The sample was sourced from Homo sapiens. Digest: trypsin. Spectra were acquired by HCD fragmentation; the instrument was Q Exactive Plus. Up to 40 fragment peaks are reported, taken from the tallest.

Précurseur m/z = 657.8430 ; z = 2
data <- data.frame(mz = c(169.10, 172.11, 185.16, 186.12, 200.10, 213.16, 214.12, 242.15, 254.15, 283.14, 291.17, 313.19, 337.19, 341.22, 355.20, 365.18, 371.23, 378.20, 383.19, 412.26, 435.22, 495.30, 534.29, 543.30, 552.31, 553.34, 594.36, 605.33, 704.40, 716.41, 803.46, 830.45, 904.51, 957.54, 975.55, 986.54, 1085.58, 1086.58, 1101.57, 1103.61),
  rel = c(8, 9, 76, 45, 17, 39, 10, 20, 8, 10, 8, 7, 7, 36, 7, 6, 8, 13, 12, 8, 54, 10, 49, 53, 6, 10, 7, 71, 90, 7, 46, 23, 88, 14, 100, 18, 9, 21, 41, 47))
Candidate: NVDGVNYASITR[Label:13C(6)] (prob. 0.80) / something unlisted (prob. 0.20)
Marked peaks: 186.12 = a2, 214.12 = b2, 553.34 = y5, 716.41 = y6, 830.45 = y7, 986.54 = y9, 1101.57 = y10